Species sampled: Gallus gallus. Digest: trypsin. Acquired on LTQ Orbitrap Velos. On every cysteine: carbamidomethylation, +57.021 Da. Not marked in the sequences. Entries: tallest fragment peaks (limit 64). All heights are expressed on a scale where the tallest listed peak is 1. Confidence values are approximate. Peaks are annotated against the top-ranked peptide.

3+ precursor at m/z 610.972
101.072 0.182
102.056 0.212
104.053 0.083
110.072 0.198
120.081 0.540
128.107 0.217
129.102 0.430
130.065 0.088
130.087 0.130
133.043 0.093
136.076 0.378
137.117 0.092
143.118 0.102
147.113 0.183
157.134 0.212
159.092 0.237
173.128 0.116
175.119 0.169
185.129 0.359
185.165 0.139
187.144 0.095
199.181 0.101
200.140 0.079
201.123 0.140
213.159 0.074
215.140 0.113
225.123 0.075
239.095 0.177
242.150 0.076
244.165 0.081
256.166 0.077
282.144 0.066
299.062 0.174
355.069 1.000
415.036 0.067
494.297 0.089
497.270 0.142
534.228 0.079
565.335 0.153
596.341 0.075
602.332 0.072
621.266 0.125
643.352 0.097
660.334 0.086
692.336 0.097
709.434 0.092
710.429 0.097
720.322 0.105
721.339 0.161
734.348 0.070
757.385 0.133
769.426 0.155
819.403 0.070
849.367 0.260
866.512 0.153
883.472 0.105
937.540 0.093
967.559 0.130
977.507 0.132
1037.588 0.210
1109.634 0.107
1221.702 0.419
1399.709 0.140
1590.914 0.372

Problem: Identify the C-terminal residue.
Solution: The residue is lysine (K).

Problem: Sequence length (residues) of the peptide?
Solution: 16 residues long.

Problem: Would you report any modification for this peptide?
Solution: No reportable modification.

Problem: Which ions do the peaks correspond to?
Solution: 147.113 -> y1, 494.297 -> y4, 565.335 -> y5, 769.426 -> y7, 883.472 -> y8, 200.140 -> b2, 734.348 -> b6, 849.367 -> b7, 129.102 -> y1-H2O, 130.087 -> y1-NH3, 101.072 -> Q immonium, 102.056 -> E immonium, 120.081 -> F immonium, 136.076 -> Y immonium

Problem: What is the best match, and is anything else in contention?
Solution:
#1 KAYQNEDVNGFAAYLK (0.99)

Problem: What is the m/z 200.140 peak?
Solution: The signal at m/z 200.140 corresponds to b2, namely the first 2 residues (KA), charge 1+.

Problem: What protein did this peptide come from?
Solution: Zinc finger CCHC-type containing 9 (ZCCHC9, A0A8V0XZQ3), residues 41 to 56.

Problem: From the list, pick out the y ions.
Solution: y1, y4, y5, y7 and y8.

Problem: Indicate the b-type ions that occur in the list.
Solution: b2, b6 and b7.